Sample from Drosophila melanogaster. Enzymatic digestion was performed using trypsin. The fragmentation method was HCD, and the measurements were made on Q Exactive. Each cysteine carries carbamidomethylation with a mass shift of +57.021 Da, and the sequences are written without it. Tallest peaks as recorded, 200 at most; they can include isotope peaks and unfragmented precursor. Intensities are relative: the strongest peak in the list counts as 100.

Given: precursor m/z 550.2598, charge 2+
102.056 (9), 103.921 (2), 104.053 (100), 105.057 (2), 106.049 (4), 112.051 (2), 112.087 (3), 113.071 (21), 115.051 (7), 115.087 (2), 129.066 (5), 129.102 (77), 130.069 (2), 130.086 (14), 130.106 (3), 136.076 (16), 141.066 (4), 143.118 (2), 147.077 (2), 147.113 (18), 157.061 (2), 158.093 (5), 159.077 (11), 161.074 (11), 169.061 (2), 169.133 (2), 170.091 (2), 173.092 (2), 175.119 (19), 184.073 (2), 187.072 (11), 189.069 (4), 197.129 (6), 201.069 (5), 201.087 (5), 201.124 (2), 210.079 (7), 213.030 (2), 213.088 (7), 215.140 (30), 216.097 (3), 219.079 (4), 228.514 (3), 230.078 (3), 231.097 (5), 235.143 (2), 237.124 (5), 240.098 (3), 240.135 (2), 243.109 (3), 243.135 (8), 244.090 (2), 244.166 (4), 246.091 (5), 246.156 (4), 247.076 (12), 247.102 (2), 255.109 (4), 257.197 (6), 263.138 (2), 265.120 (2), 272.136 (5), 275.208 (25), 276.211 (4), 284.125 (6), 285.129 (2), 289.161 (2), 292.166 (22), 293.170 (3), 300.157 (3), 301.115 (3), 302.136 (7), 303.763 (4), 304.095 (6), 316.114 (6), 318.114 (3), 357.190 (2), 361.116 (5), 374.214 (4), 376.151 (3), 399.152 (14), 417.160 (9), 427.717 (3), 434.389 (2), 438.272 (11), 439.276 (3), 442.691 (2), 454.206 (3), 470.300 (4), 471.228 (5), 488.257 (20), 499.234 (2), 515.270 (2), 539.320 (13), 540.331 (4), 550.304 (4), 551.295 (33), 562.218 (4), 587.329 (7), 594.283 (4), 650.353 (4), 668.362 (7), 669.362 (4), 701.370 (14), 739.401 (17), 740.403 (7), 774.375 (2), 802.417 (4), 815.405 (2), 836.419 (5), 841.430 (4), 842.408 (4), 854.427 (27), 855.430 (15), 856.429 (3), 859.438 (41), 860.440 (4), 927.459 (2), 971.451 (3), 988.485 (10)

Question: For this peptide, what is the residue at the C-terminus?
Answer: K, that is, lysine.

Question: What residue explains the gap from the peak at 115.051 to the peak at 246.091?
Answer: A difference of 131.040 is observed; it matches methionine (M), residue mass 131.040.

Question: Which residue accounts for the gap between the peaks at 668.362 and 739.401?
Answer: Peak-to-peak difference 71.039; matches alanine (A), residue mass 71.037.

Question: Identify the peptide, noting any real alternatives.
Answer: GGMDAETYKK
ID confidence: high, 99%

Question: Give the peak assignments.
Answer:
- 102.056: immonium E
- 104.053: immonium M
- 105.057: immonium M isotope
- 115.051: b2
- 129.102: y1-18
- 130.086: y1-17
- 130.106: y1-18 isotope
- 136.076: immonium Y
- 147.113: y1
- 246.091: b3
- 257.197: y2-18
- 275.208: y2
- 276.211: y2 isotope
- 284.125: int. AET-18
- 285.129: int. AET-18 isotope
- 302.136: int. AET
- 304.095: int. GMD
- 316.114: int. DAE
- 318.114: int. MDA
- 361.116: b4
- 417.160: int. DAET
- 427.717: y7^2
- 438.272: y3
- 439.276: y3 isotope
- 539.320: y4
- 650.353: y5-18
- 668.362: y5
- 669.362: y5 isotope
- 739.401: y6
- 740.403: y6 isotope
- 836.419: y7-18
- 854.427: y7
- 855.430: y7 isotope
- 856.429: y7 2nd isotope

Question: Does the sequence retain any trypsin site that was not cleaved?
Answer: Cleavage did not occur after K9; the total is 1.